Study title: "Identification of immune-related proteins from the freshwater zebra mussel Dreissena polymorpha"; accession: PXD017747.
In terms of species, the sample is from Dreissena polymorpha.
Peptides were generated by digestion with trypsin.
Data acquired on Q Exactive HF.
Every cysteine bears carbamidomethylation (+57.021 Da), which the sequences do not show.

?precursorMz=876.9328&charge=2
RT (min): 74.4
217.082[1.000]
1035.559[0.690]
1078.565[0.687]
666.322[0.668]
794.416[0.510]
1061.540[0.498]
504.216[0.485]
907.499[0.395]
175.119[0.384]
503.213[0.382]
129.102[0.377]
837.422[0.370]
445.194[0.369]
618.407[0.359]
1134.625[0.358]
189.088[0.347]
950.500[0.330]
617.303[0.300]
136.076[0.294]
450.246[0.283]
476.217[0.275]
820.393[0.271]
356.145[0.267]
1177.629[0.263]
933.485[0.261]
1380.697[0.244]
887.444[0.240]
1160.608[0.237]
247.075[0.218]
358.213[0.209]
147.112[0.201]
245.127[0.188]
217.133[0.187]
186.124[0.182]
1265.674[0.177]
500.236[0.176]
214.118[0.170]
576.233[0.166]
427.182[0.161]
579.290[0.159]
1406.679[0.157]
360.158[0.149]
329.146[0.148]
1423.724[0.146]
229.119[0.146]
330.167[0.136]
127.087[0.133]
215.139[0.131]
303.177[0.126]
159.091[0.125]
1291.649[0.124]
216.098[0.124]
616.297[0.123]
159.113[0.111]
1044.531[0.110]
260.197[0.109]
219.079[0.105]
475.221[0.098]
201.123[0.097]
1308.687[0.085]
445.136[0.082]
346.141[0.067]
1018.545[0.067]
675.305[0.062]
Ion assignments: y1 = 175.119 | y2 = 303.177 | y3 = 450.246 | y4 = 579.290 | y5 = 666.322 | y6 = 837.422 | y7 = 950.500 | y8 = 1078.565 | y9 = 1177.629 | y10 = 1308.687 | b2 = 217.082 | b3 = 330.167 | b4 = 445.194 | b5 = 576.233 | b6 = 675.305 | y6-NH3 = 820.393 | y7-NH3 = 933.485 | y8-NH3 = 1061.540 | y9-NH3 = 1160.608 | y10-NH3 = 1291.649 | y11-NH3 = 1406.679 | b4-H2O = 427.182 | a2 = 189.088 | internal ID-CO = 201.123 | internal DM-CO = 219.079 | internal ID = 229.119 | internal DM = 247.075 | internal DMV = 346.141 | internal IDM = 360.158
Best candidate: SEIDMVQIK[Carbamyl]SEFQR (fairly high)
Mods: carbamylation on K9 | Formula: C74H121N21O26S | Matched intensity: 49% | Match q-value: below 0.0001 | Protein match: Annexin (DPMN_055249, A0A9D4HQH4) | Location: 277-290 | Taxon: Dreissena polymorpha | Precursor neutral mass: 1751.851 Da | Order not shown by the fragments: S1-E2